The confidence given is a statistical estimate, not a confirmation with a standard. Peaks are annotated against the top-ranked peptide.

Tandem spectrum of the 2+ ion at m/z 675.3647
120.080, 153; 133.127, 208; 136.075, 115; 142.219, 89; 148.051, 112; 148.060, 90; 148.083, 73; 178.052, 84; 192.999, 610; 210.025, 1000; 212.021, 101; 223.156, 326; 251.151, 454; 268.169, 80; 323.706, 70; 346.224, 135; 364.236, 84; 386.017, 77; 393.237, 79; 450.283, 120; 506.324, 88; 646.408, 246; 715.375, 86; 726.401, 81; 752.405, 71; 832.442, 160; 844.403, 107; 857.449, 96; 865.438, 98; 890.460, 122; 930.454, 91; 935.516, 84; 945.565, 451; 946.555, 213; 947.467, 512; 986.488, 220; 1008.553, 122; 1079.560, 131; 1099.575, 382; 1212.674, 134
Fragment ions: 251.15 (b2); 1099.58 (y10); 223.16 (a2); 986.49 (y9); 133.13 (y1-18); 346.22 (b3-18); 1212.67 (y11); 136.08 (imm(Y)); 844.40 (b7); 857.45 (y8); 506.32 (y5); 364.24 (b3); 726.40 (y7); 393.24 (y4)
Potential peptides: {"HLIEMGYLQGGK(+4)": 0.99}
Elemental formula: C60H92[2H]4N16O17S
Intensity explained: 33%
Bond coverage: 7 of 11
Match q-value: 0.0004
Organism: Homo sapiens
Measured neutral mass: 1348.715 Da

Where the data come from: Sample species: Homo sapiens. Sample details: strain: HEK293T; material: cells; extract: FLAG pull-down of PP7-tagged RNA. Digestion was done with trypsin. Instrument: Orbitrap Fusion (fragmentation by HCD).